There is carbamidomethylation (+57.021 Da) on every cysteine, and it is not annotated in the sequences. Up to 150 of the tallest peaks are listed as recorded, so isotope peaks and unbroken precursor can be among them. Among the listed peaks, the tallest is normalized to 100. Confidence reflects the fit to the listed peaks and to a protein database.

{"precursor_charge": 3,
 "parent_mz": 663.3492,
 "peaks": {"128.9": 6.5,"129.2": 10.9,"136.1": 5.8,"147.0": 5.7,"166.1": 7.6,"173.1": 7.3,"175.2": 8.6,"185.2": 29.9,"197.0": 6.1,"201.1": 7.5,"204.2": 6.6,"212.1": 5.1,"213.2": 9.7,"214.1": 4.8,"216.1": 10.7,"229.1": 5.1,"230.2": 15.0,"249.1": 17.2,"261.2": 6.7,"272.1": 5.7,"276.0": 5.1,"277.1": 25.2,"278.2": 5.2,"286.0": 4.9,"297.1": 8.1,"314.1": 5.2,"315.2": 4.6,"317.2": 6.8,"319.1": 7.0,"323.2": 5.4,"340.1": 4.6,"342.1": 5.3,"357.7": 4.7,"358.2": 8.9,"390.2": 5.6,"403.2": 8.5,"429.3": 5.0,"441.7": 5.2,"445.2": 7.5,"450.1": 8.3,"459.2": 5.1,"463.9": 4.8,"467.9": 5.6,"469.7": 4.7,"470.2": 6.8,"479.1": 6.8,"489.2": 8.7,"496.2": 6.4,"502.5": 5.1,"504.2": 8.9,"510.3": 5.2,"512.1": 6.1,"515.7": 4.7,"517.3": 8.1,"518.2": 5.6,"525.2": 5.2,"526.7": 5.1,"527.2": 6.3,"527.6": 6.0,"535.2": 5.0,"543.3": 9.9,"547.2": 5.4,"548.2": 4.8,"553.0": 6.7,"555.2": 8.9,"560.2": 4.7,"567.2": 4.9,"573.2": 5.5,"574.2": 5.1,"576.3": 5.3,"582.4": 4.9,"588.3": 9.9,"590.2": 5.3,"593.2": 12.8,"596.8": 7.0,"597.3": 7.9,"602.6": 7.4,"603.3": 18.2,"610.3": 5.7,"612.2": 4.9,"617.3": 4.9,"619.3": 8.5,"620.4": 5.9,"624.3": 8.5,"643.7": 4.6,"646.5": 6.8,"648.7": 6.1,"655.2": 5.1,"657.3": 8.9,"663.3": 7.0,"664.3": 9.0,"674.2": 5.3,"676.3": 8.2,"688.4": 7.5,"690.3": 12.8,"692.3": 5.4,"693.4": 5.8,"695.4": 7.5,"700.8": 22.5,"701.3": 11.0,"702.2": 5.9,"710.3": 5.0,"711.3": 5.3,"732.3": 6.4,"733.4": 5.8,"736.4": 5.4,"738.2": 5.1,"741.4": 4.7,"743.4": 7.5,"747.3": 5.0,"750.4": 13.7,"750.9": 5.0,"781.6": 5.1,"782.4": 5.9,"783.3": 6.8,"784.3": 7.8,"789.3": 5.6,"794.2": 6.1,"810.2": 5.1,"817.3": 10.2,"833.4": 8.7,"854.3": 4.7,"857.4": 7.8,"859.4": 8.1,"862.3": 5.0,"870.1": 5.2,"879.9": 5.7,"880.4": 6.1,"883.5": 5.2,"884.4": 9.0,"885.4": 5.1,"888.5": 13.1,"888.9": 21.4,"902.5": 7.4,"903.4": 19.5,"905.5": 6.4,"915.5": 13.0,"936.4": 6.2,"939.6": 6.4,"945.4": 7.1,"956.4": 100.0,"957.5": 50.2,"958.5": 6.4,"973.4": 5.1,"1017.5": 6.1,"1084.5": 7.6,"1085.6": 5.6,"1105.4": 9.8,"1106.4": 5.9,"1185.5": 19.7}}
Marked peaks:
175.2,y1
185.2,a2
213.2,b2
319.1,y3
489.2,b4
517.3,b9^2
543.3,y10^2
588.3,b5
593.2,y11^2
603.3,y5
700.8,y13^2
750.4,y14^2
859.4,y8
888.9,y16^2
956.4,y9
957.5,y9 M+1
1084.5,y10
1085.6,y10 M+1
1185.5,y11
Proposed peptide: VIFEVSQTKPGAQHFGSR, 99%
Modified residues: none; Formula: C89H138N26O26; Calculated mass: 1987.0276 Da; Error: -0.9 ppm; Bonds covered: 10 of 17; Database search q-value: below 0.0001; Protein: Glucose sorbosone dehydrogenase (Tery_4458, Q10WC9); Position in protein: 185-202; Organism: Trichodesmium erythraeum; Precursor neutral mass: 1987.026 Da; Order not fixed by the main ion series: V1-I2, F3-E4, S6-Q7, G11-Q13, H14-F15, G16-S17

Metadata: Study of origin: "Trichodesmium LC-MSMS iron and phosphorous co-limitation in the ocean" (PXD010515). Biological source: Trichodesmium erythraeum IMS101. Sample conditions: strain: IMS101. Protease: trypsin. Spectra from Orbitrap Fusion. The fragment scans are low resolution (about ±0.5 m/z).